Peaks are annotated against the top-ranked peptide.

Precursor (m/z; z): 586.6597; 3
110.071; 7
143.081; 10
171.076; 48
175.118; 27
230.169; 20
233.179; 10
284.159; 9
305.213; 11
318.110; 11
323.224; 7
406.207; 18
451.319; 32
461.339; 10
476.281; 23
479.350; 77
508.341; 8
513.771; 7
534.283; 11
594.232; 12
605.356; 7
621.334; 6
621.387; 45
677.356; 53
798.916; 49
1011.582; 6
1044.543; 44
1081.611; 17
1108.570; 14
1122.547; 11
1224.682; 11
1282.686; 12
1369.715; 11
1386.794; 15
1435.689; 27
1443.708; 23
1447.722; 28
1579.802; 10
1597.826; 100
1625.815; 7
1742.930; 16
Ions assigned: y1 (175.12), y4 (476.28), y6 (677.36), y8 (1224.68), b2 (534.28), b4 (1081.61), b6 (1282.69), b7 (1369.72), whole tag (305.21)
Likeliest peptide: (tmtpro)-NN(deam)K(tmtpro)DSNSLTR (prob. 75%); (tmtpro)-N(deam)NK(tmtpro)DSNSLTR (prob. 20%)
Observed mass: 1756.957 Da

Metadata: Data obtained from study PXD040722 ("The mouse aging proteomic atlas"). The sample was prepared from Mus musculus. Experimental condition: strain: C57BL/6J; genotype: wild type; mixed in run: ages 6, 15, 24 and 30 months. The sample was digested using trypsin. MS used: Orbitrap Fusion Lumos.